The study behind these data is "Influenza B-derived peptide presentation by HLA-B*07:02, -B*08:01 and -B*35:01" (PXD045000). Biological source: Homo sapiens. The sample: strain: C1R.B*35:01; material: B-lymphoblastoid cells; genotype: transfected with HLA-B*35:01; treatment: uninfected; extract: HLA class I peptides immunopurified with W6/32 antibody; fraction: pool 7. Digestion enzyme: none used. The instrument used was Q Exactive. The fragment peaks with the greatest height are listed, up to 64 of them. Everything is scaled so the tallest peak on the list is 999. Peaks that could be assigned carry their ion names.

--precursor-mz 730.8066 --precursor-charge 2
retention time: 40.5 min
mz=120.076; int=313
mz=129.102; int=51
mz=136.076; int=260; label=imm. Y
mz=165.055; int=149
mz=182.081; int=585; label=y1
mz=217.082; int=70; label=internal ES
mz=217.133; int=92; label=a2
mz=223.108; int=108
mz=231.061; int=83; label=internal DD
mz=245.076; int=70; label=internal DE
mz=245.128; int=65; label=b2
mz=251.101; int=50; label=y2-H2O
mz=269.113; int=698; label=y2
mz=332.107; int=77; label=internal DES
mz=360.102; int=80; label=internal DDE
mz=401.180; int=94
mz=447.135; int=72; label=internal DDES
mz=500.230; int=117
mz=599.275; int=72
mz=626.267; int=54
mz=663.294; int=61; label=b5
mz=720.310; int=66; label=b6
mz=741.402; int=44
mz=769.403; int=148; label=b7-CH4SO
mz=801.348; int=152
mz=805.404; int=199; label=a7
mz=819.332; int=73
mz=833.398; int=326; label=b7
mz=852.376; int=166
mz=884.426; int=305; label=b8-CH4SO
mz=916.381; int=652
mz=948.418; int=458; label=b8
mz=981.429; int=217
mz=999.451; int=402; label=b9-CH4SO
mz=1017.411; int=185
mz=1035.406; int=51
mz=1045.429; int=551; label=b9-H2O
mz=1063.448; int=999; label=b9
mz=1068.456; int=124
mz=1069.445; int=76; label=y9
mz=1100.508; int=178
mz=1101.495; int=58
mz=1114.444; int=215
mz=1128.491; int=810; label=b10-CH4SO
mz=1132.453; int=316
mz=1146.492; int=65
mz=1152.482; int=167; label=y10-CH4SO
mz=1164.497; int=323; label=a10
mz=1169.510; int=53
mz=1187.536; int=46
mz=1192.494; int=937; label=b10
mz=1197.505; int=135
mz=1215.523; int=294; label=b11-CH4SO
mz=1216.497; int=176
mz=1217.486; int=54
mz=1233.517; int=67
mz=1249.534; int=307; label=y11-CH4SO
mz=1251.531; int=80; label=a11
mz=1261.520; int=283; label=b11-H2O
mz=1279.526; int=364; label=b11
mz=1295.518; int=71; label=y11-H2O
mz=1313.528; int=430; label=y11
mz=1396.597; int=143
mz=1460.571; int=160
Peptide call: FPM(+15.99)RDGIDDESY
Estimated confidence: high, 99%
Other contenders: n/a
Formula: C62H89N15O24S
Calculated monoisotopic mass: 1459.5926 Da
Precursor mass error: +4.2 ppm
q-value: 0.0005